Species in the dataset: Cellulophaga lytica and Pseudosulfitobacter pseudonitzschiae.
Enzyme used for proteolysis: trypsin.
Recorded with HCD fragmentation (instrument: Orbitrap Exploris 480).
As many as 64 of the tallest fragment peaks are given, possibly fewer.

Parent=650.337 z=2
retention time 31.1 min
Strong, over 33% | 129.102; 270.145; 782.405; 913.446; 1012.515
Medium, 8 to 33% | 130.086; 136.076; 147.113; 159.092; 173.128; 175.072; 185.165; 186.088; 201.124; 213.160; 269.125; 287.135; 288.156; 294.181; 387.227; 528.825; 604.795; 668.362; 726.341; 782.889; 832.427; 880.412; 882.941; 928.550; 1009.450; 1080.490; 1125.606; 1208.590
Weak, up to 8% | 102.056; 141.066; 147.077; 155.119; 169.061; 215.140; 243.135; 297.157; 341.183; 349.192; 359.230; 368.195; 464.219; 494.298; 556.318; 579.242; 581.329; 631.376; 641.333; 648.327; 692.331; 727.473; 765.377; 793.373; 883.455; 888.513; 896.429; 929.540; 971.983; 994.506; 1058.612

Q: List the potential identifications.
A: SSIVMNSSSLFK (99%)

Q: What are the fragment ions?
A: 129.102: y1-H2O+, 130.086: y1-NH3+, 147.077: a2+, 147.113: y1+, 173.128: internal SI-CO, 175.072: b2+, 185.165: internal IV-CO, 201.124: internal SI, 213.160: internal IV, 270.145: b3-H2O+, 288.156: b3+, 294.181: y2+, 359.230: a4+, 387.227: b4+, 494.298: y4+, 581.329: y5+, 641.333: parent-H2O++, 668.362: y6+, 765.377: y7-NH3+, 782.405: y7+, 913.446: y8+, 994.506: y9-H2O+, 1012.515: y9+, 1125.606: y10+
Probably mixed in: ANTVLGWKAESTLDDAMK [z=3] - 186.088: b2+, 287.135: b3+, 349.192: y3+, 464.219: y4+, 579.242: y5+, 692.331: y6+, 793.373: y7+, 880.412: y8+, 1009.450: y9+, 1080.490: y10+, 1208.590: y11+